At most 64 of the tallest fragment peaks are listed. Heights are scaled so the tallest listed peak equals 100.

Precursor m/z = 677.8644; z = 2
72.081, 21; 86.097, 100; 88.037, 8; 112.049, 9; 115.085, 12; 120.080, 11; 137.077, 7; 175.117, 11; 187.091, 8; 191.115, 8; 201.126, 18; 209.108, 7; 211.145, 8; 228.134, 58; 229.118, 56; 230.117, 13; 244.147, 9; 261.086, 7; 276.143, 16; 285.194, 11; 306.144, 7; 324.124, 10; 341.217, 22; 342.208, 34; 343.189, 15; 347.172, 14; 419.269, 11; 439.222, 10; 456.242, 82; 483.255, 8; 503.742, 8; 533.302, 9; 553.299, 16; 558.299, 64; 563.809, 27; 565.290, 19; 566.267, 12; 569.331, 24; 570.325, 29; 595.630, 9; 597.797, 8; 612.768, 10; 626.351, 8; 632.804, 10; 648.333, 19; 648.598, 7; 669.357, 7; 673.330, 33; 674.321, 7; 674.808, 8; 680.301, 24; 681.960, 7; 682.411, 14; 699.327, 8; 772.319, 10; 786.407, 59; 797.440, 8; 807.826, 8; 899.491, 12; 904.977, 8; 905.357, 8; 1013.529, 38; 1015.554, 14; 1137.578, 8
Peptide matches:
- DIINILDPQASR (0.80)
- DIINLLDPQASR (0.20)
The sequence fits with Ile and with Leu.
Fragment matches under the best match: 86.097 (imm(L/I)) | 456.242 (b4) | 558.299 (y5) | 786.407 (y7) | 228.134 (int IN) | 229.118 (b2) | 1013.529 (y9) | 342.208 (b3) | 673.330 (y6) | 563.809 (y10(2+)) | 569.331 (b5) | 341.217 (int IIN) | 201.126 (a2) | 682.411 (b6) | 899.491 (y8) | 175.117 (y1) | 439.222 (b4-NH3) | 797.440 (b7) | 88.037 (imm(D)) | 669.357 (precursor-NH3(2+))

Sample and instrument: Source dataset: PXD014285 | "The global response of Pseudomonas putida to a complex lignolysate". Organism of origin: Pseudomonas putida KT2440. Proteins were proteolysed with trypsin. Acquired on 6550 iFunnel Q-TOF LC/MS.